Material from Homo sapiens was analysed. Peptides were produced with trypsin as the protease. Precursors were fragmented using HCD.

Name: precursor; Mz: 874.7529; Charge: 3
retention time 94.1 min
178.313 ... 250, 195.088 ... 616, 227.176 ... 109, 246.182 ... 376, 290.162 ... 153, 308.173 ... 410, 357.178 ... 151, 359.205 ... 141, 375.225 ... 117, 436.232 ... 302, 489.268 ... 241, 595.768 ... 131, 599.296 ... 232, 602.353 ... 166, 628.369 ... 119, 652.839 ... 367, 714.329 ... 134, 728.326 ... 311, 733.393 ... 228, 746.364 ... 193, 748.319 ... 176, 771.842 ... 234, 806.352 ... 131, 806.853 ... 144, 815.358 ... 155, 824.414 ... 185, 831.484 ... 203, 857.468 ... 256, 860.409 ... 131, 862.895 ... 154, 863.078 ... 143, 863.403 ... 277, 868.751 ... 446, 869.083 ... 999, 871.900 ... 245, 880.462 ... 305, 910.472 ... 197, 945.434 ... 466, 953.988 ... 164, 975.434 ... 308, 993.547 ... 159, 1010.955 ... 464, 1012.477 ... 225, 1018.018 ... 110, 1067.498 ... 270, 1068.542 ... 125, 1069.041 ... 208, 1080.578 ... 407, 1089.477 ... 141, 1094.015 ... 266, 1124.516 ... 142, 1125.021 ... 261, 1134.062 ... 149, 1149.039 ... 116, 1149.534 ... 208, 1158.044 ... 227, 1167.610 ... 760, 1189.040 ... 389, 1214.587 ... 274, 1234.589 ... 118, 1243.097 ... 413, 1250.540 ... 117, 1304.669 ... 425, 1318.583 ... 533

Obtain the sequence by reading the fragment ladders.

The precursor sits at m/z 874.7529 with charge 3+, so the neutral mass is 2621.237 Da.

Series: y; read from: C-terminus; start: water plus a proton (19.018):
y2 246.182: +227.164 = maybe K + V; order not shown
y3 375.225: +129.043 = E
y4 489.268: +114.043 = N
y5 602.353: +113.085 = L/I
y6 733.393: +131.040 = M
y7 880.462: +147.069 = F
y8 993.547: +113.085 = L/I
y9 1080.578: +87.031 = S
y10 1167.610: +87.032 = S
y11 1304.669: +137.059 = H
Interval from the last y ion to the full peptide (MH+): 1317.58 = a gap (residues unknown)

b series, N-terminal end first, starting from the mass of a proton (1.007):
b2 195.088: +194.081 = maybe G + H; order not shown
b3 308.173: +113.085 = L/I
b4 436.232: +128.059 = Q
b5 599.296: +163.064 = Y
b6 746.364: +147.068 = F
b7 860.409: +114.045 = N
b8 975.434: +115.025 = maybe D
b9 1089.477: +114.043 = N
b11 1318.583: +229.106 = maybe Q + T; order not shown

Result: {194.081}LQYFN{115.025}N{229.106}HSSLFMLNE{227.164}, incomplete where a mass is shown. L stands for leucine or isoleucine, which have the same mass.

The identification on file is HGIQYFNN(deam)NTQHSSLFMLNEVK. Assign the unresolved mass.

194.081 Da is HG, whose residues add up to 194.080.
115.025 Da is N(deam), whose residues add up to 115.027.
229.106 Da is TQ, whose residues add up to 229.106.
227.164 Da is VK, whose residues add up to 227.163.
Whole peptide: calculated 2621.233 Da, measured 2621.237.

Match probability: 95%
Identified fragments: 195.088 b2, 246.182 y2, 290.162 b3-H2O, 308.173 b3, 357.178 internal LNE, 375.225 y3, 436.232 b4, 489.268 y4, 595.768 b10++, 599.296 b5, 602.353 y5, 652.839 y11++, 728.326 b12++, 733.393 y6, 746.364 b6, 771.842 b13++, 806.352 b14-H2O++, 806.853 b14-H2O++ isotope, 815.358 b14++, 824.414 y14++, 860.409 b7, 862.895 b15-H2O++, 863.403 b15-H2O++ isotope, 868.751 precursor-H2O+++, 869.083 precursor-NH3+++, 871.900 b15++, 880.462 y7, 945.434 b16++, 975.434 b8, 993.547 y8, 1010.955 b17++, 1012.477 y17++, 1067.498 b18++, 1080.578 y9, 1089.477 b9, 1094.015 y18++, 1124.516 b19++, 1125.021 b19++ isotope, 1149.039 y19-H2O++, 1149.534 y19-NH3++, 1158.044 y19++, 1167.610 y10, 1189.040 b20++, 1214.587 y20++, 1234.589 y21-NH3++, 1243.097 y21++, 1304.669 y11, 1318.583 b11